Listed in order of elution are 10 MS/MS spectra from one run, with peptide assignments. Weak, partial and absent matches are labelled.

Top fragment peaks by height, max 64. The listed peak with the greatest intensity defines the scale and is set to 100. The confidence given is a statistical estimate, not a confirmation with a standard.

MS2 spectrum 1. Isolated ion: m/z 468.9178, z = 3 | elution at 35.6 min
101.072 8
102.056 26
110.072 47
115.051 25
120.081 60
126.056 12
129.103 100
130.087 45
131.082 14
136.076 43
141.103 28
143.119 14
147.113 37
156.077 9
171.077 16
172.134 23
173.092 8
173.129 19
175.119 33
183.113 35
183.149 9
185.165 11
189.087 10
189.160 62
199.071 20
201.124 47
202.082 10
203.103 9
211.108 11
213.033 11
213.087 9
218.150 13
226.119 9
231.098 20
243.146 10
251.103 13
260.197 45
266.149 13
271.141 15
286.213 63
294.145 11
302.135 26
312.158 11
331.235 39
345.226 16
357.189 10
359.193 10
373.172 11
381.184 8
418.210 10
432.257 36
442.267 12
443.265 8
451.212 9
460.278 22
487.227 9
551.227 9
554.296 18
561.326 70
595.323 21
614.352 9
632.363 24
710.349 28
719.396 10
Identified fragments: y1 = 175.119 | y6²⁺ = 381.184 | b3 = 443.265 | y4-CH4SO = 487.227 | y4 = 551.227
Top hit: K[GG]TVVTPLDM[Oxidation]NR as its M+1 isotope (25%); alternatively KTWDIELSDVAK (10%)

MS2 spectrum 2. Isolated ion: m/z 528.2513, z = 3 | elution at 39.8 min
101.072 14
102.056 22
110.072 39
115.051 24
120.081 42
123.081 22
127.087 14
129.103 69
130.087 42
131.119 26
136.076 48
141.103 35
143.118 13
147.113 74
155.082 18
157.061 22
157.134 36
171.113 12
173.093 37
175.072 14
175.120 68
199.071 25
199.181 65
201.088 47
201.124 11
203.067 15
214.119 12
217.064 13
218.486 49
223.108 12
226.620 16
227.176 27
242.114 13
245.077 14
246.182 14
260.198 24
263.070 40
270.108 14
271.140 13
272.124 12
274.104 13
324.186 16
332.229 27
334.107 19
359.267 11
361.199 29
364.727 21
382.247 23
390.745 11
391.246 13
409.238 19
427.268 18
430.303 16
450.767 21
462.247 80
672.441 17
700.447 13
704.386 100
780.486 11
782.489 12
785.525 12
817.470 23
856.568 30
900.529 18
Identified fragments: y1 = 175.120 | b2-CH4SO = 199.071 | b2 = 263.070 | b3-CH4SO = 270.108 | internal DAS = 274.104 | b3 = 334.107 | y2 = 361.199 | y5²⁺ = 409.238 | internal AIK[GG] = 427.268 | y3 = 462.247 | y4 = 704.386 | y5 = 817.470
Top hit: M[Oxidation]DASTGDAIK[GG]TWR as its M+1 isotope (99%)
Backbone bonds with an ion: 7 of 12 | Order not fixed by the main ion series: M1-D2, S4-A8

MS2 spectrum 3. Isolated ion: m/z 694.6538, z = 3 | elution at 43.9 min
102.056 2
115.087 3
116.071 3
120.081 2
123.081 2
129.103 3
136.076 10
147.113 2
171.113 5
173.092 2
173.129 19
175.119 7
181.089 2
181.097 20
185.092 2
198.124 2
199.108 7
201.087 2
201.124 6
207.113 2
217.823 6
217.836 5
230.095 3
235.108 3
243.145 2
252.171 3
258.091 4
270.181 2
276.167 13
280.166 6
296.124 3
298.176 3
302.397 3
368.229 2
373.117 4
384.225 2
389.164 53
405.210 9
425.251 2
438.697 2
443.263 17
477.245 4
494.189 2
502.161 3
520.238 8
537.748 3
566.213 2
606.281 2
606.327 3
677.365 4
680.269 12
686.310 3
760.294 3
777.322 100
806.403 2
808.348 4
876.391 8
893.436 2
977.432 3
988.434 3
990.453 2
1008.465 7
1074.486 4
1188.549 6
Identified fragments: Imm-E = 102.056 | Imm-Y = 136.076 | internal PT-CO = 171.113 | internal AE-CO = 173.092 | a2 = 173.129 | y1 = 175.119 | internal PT-H2O = 181.097 | internal PT = 199.108 | internal AE = 201.087 | b2 = 201.124 | internal YA-CO = 207.113 | internal PC[Carbamidomethyl]-CO = 230.095 | internal YA = 235.108 | internal PC[Carbamidomethyl] = 258.091 | y2 = 276.167 | internal PTV-H2O = 280.166 | internal PTV = 298.176 | internal PC[Carbamidomethyl]N[Deamidated] = 373.117 | y6²⁺ = 389.164 | y3 = 405.210 | b3-H2O = 425.251 | y7²⁺ = 438.697 | b3 = 443.263 | internal K[GG]YA = 477.245 | internal PC[Carbamidomethyl]N[Deamidated]E = 502.161 | y4 = 520.238 | y9²⁺ = 537.748 | b4 = 606.327 | b5 = 677.365 | y5 = 680.269 | y6-NH3 = 760.294 | y6 = 777.322 | b6 = 806.403 | y7 = 876.391 | b7 = 893.436 | y8 = 977.432 | b8-H2O = 990.453 | b8 = 1008.465 | y9 = 1074.486 | b10-H2O = 1188.549
Top hit: SLK[GG]YAESDPTVPC[Carbamidomethyl]N[Deamidated]ETR (90%)
Error: +1.2 ppm | Backbone bonds with an ion: 15 of 16 | Order not fixed by the main ion series: S1-L2

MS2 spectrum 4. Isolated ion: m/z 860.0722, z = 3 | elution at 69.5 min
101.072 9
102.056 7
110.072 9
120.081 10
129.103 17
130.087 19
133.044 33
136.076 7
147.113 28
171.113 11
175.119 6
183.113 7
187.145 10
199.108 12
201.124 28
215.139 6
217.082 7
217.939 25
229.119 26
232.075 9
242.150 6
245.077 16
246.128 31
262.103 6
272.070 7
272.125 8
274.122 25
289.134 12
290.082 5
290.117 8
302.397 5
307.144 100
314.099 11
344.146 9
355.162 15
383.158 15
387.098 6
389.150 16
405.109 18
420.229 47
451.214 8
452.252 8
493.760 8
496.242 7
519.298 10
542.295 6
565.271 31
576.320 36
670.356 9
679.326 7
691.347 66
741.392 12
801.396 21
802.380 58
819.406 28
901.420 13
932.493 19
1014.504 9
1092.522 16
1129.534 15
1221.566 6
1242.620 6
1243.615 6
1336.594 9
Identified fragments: Imm-Q = 101.072 | Imm-E = 102.056 | y1-H2O = 129.103 | y1-NH3 = 130.087 | Imm-C(cam) = 133.044 | y1 = 147.113 | a2 = 171.113 | b2 = 199.108 | internal ID-CO = 201.124 | internal DE-CO = 217.082 | internal ID = 229.119 | internal AC[Carbamidomethyl] = 232.075 | internal IQ = 242.150 | internal DE = 245.077 | internal C[Carbamidomethyl]I-CO = 246.128 | internal EC[Carbamidomethyl]-H2O = 272.070 | internal N[Deamidated]GV = 272.125 | internal C[Carbamidomethyl]I = 274.122 | y2-H2O = 289.134 | internal EC[Carbamidomethyl] = 290.082 | y2-NH3 = 290.117 | y2 = 307.144 | internal DID = 344.146 | internal DEC[Carbamidomethyl]-H2O = 387.098 | internal C[Carbamidomethyl]ID = 389.150 | internal DEC[Carbamidomethyl] = 405.109 | y3 = 420.229 | b7²⁺ = 451.214 | y4 = 519.298 | b4 = 542.295 | b9²⁺ = 565.271 | y5 = 576.320 | b5 = 670.356 | b11²⁺ = 679.326 | y6 = 691.347 | b6 = 741.392 | y7-NH3 = 802.380 | y7 = 819.406 | b7 = 901.420 | y8 = 932.493 | b8 = 1014.504 | y9 = 1092.522 | b9 = 1129.534 | y10 = 1221.566 | b10 = 1242.620 | b10 iso1 = 1243.615 | y11 = 1336.594
Top hit: TPTK[GG]QAC[Carbamidomethyl]IDIDEC[Carbamidomethyl]IQN[Deamidated]GVLC[Carbamidomethyl]K (90%)
Error: +2.9 ppm | Backbone bonds with an ion: 18 of 20 | Order not fixed by the main ion series: T1-P2, T3-K4

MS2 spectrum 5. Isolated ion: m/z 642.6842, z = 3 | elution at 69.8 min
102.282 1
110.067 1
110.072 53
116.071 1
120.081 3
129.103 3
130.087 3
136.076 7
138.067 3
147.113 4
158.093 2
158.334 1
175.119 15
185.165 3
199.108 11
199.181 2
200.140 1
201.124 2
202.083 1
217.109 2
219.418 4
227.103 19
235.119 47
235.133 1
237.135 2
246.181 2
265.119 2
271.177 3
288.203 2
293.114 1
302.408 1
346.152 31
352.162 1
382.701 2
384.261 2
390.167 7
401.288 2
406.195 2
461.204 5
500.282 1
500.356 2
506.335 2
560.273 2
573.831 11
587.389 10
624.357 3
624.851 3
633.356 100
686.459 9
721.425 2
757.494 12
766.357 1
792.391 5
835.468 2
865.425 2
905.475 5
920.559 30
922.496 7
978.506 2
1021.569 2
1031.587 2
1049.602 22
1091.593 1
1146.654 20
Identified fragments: Imm-F = 120.081 | y1-H2O = 129.103 | y1-NH3 = 130.087 | Imm-Y = 136.076 | y1 = 147.113 | y2 = 246.181 | a2 = 265.119 | b2 = 293.114 | y4 = 506.335 | y6 = 721.425 | b6 = 792.391 | y7 = 835.468 | b7 = 905.475 | y8 = 922.496 | y9 = 1021.569
Top hit: YEK[GG]SAVLVSNSQFLVK (90%)
Error: +2.6 ppm | Backbone bonds with an ion: 9 of 15 | Order not fixed by the main ion series: Y1-E2, K3-V6, S11-Q12, F13-L14

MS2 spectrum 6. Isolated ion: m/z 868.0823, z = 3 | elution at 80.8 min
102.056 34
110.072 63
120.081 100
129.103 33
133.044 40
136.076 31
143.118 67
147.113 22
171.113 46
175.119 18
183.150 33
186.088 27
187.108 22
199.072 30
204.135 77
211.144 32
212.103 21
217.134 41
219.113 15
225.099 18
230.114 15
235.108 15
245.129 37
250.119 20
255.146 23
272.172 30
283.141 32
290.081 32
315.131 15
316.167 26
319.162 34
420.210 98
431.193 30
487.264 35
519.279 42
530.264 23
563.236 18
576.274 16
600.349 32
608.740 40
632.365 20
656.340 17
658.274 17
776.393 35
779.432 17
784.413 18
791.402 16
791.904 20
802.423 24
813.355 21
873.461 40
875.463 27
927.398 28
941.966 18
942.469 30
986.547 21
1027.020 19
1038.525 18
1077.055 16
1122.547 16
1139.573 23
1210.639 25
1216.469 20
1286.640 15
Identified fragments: Imm-E = 102.056 | Imm-F = 120.081 | y1-H2O = 129.103 | Imm-C(cam) = 133.044 | y1 = 147.113 | a2 = 183.150 | y2-NH3 = 187.108 | y2 = 204.135 | b2 = 211.144 | internal PFA = 316.167 | y3 = 319.162 | y4 = 420.210 | internal PFAD = 431.193 | y5 = 519.279 | internal PFADV = 530.264 | y6 = 632.365 | y7 = 779.432 | y10 = 1122.547
Top hit: IPFADVK[GG]SFAC[Carbamidomethyl]ENNDFLVTDGK as its M+1 isotope (90%)
Backbone bonds with an ion: 9 of 21 | Order not fixed by the main ion series: I1-P2, F3-E12, N13-D15

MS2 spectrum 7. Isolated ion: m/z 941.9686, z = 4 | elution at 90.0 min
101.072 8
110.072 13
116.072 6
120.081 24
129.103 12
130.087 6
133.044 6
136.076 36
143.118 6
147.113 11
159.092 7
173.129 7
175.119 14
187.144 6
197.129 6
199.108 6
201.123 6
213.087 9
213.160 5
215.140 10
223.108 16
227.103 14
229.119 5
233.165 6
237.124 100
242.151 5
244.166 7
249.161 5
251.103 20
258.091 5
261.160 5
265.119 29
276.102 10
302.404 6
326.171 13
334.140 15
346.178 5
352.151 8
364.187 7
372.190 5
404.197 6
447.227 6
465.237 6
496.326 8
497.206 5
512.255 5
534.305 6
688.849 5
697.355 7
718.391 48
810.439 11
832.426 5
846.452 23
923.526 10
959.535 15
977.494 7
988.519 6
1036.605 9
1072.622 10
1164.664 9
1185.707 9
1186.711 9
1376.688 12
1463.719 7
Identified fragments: Imm-Q = 101.072 | Imm-H = 110.072 | Imm-F = 120.081 | y1-H2O = 129.103 | y1-NH3 = 130.087 | Imm-Y = 136.076 | y1 = 147.113 | Imm-W = 159.092 | internal TV-CO = 173.129 | internal LT-CO = 187.144 | internal LT-H2O = 197.129 | internal TP = 199.108 | internal TV = 201.123 | internal PD = 213.087 | internal LV = 213.160 | internal LT = 215.140 | internal YS-CO = 223.108 | internal DL = 229.119 | a2 = 237.124 | internal YS = 251.103 | b2 = 265.119 | internal PDL = 326.171 | b3-H2O = 334.140 | internal SYL-H2O = 346.178 | b3 = 352.151 | internal SYL = 364.187 | internal K[GG]E = 372.190 | internal SYLT = 465.237 | y4 = 496.326 | b4-H2O = 497.206 | internal PDLW = 512.255 | y11²⁺ = 688.849 | y15²⁺ = 977.494 | y8 = 988.519 | y11 = 1376.688 | y12 = 1463.719
Top hit: TYSYLTPDLWK[GG]ETVFTK[GG]SPYQEFTDHLVK (25%)

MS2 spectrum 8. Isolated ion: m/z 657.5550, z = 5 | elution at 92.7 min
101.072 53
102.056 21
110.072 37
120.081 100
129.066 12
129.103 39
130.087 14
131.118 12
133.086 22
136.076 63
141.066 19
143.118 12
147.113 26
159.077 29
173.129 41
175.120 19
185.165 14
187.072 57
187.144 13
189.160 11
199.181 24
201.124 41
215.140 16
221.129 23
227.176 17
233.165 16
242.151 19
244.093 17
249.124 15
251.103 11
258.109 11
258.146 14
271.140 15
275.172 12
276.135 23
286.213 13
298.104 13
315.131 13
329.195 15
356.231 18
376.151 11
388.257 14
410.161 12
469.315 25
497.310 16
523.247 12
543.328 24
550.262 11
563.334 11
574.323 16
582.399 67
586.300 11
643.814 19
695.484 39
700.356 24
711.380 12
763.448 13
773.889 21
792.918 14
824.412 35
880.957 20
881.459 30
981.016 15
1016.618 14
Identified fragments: Imm-Q = 101.072 | Imm-E = 102.056 | Imm-H = 110.072 | Imm-F = 120.081 | y1-H2O = 129.103 | y1-NH3 = 130.087 | y1 = 147.113 | internal GEA = 258.109 | y2-NH3 = 258.146 | y2 = 275.172 | internal QGE = 315.131 | b2 = 356.231 | y3 = 388.257 | b3 = 469.315 | y5 = 574.323 | b4 = 582.399 | y9²⁺ = 586.300 | y10²⁺ = 643.814 | b5 = 695.484 | y11²⁺ = 700.356 | y6 = 711.380 | y12²⁺ = 773.889 | y13²⁺ = 824.412 | y14²⁺ = 880.957 | y14²⁺ iso1 = 881.459 | y16²⁺ = 981.016
Top hit: LK[GG]LLLQGEADQSLLTFIDK[GG]AM[Oxidation]HGELQK (90%)
Error: +3.2 ppm | Backbone bonds with an ion: 16 of 26 | Order not fixed by the main ion series: L1-K2, Q6-Q11, S12-L13, K19-M21, G23-E24

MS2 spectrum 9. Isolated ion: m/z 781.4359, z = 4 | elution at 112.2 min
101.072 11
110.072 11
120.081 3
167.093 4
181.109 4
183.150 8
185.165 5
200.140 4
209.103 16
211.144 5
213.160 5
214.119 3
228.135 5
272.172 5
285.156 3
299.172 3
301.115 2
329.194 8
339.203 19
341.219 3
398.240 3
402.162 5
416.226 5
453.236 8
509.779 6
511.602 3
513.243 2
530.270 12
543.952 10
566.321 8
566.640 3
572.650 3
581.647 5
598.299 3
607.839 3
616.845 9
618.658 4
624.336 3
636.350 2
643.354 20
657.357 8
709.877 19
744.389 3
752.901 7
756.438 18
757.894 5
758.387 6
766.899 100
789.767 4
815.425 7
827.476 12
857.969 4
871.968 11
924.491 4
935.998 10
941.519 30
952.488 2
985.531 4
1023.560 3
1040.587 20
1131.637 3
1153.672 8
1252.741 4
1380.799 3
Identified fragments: Imm-Q = 101.072 | Imm-H = 110.072 | Imm-F = 120.081 | a2 = 181.109 | internal PL-CO = 183.150 | internal VL-CO = 185.165 | internal QV-CO = 200.140 | b2 = 209.103 | internal PL = 211.144 | internal VL = 213.160 | internal VN = 214.119 | internal QV = 228.135 | y2 = 272.172 | internal VNA = 285.156 | internal NAI = 299.172 | internal GEN = 301.115 | y3 = 329.194 | internal PLQ = 339.203 | internal LQV = 341.219 | internal LVNA = 398.240 | internal TGEN = 402.162 | y4 = 416.226 | b7²⁺ = 453.236 | b8²⁺ = 509.779 | b13³⁺ = 511.602 | y5-NH3 = 513.243 | y5 = 530.270 | b14³⁺ = 543.952 | b9²⁺ = 566.321 | b15³⁺ = 581.647 | b5 = 598.299 | b10-H2O²⁺ = 607.839 | b10²⁺ = 616.845 | b16³⁺ = 624.336 | b11-H2O²⁺ = 636.350 | y6 = 643.354 | b17³⁺ = 657.357 | b12²⁺ = 709.877 | y7 = 756.438 | b13-H2O²⁺ = 757.894 | b13-NH3²⁺ = 758.387 | b13²⁺ = 766.899 | b21³⁺ = 789.767 | b14²⁺ = 815.425 | y8 = 827.476 | b15²⁺ = 871.968 | y9-NH3 = 924.491 | b16²⁺ = 935.998 | y9 = 941.519 | b17²⁺ = 985.531 | y10-NH3 = 1023.560 | y10 = 1040.587 | b9 = 1131.637 | y11 = 1153.672 | y12 = 1252.741 | y13 = 1380.799
Top hit: HAFEIIH[Carbamidomethyl]LLTGENPLQVLVNAIINSGPR (70%)

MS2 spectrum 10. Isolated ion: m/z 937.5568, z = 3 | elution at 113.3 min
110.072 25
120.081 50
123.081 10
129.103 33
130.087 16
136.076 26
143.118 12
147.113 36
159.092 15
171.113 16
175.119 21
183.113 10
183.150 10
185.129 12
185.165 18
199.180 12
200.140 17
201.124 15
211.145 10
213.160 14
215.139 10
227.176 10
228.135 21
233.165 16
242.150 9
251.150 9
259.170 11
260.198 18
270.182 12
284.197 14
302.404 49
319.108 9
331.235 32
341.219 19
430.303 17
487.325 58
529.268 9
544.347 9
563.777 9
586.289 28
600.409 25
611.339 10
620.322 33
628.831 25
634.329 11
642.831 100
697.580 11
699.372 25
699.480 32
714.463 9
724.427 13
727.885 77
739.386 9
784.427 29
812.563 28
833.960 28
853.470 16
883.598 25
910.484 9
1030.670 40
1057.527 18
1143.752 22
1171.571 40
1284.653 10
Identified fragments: Imm-F = 120.081 | y1-H2O = 129.103 | y1-NH3 = 130.087 | y1 = 147.113 | a2 = 183.150 | b2 = 211.145 | internal GVA = 228.135 | y2 = 260.198 | internal GLV = 270.182 | internal ILG = 284.197 | internal GM[Oxidation]N = 319.108 | y3 = 331.235 | internal NIL = 341.219 | y4 = 430.303 | y5 = 487.325 | y6 = 600.409 | b6 = 611.339 | y7 = 699.480 | b7 = 724.427 | y8 = 812.563 | b8 = 853.470 | y9 = 883.598 | b9 = 910.484 | y10 = 1030.670 | b10 = 1057.527 | y11 = 1143.752 | b11 = 1171.571 | b12 = 1284.653
Top hit: IPIGTEIEGM[Oxidation]NILGLVLFALVLGVALK as its M+1 isotope (95%)
Backbone bonds with an ion: 19 of 26 | Order not fixed by the main ion series: I1-P2, I3-E6, L13-V16

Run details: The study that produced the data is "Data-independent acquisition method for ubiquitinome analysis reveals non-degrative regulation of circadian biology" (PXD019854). Taxonomy: Homo sapiens. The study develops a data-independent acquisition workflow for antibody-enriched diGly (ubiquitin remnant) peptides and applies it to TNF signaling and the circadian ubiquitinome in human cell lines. Sample details: strain: U2OS; material: cells; treatment: MG132 (proteasome inhibitor); dose: 10 µM; time: 4 h; medium: DMEM with 10% fetal bovine serum; extract: diGly (K-ε-GG) antibody enrichment; fraction: pool P1. Protein digestion was performed with trypsin. Run on Q Exactive, fragmented with HCD.